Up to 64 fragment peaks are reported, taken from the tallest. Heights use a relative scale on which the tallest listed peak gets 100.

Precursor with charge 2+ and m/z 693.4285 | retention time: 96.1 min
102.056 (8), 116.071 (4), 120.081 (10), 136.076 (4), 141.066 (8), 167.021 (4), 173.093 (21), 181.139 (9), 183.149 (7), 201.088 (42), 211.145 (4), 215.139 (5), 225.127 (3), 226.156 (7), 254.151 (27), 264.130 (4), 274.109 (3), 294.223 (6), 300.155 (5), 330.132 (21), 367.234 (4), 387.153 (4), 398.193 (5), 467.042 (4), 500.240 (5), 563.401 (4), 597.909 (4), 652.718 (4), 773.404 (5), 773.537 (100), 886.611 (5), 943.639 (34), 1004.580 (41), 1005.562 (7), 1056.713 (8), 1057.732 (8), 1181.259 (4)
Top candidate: AEELGLPILGVLR[Label:13C(6)]
Posterior probability: 0.99
Also possible: n/a
Theoretical neutral mass: 1384.8385 Da | Precursor error: +2.8 ppm | Protein match: 3-ketoacyl-CoA thiolase, peroxisomal (ACAA1, P09110) | Organism: Homo sapiens | Observed mass: 1384.842 Da
Ions assigned: 773.537 y7, 201.088 b2, 943.639 y9, 330.132 b3, 173.093 a2, 181.139 y1, 102.056 imm. E, 1056.713 y10, 183.149 LP-28 internal, 294.223 y2, 500.240 b5, 300.155 ELG internal, 886.611 y8, 563.401 y5, 211.145 LP internal

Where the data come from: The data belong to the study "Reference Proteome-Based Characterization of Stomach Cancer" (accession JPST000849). The sample was taken from Homo sapiens. Experimental condition: strain: SNU-16; material: cells; health: stomach cancer; fraction: fraction 6. Protease used: trypsin. Instrument: Q Exactive, HCD.